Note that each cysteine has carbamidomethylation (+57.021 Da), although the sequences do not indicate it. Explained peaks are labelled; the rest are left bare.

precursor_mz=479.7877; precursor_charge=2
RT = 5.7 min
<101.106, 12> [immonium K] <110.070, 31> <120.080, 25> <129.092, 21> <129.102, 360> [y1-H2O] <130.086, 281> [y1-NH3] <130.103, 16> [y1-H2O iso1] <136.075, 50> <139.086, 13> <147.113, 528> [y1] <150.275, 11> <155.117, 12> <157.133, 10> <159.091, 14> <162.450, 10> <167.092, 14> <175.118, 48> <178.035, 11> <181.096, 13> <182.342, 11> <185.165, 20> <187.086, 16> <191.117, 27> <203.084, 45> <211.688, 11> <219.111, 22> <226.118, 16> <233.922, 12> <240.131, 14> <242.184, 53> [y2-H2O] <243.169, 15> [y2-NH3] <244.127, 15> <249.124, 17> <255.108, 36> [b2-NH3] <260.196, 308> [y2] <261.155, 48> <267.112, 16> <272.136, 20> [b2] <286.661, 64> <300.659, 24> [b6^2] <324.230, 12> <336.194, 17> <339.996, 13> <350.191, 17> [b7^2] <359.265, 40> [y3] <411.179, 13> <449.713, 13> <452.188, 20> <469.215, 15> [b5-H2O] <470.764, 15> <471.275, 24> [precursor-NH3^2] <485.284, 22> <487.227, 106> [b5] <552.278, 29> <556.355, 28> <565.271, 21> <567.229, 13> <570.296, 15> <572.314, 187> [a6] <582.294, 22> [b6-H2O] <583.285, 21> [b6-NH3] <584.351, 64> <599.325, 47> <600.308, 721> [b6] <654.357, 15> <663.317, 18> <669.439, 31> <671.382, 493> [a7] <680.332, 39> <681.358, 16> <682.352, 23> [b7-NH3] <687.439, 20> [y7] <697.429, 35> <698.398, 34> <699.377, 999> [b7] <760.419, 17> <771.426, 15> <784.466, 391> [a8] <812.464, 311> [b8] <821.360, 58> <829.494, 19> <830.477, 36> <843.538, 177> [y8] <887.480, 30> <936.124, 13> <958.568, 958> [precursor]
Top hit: DRAGSIVLK
Match probability: 99%
Lower-ranked matches: none
Modifications: none | Formula: C41H75N13O13 | Cleavages seen: 6 of 8 | Order not fixed by the main ion series: A3-S5

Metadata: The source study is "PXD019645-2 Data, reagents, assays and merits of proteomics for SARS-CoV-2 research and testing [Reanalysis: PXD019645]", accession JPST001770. The protease here was trypsin. The spectra were recorded on Orbitrap Fusion Lumos.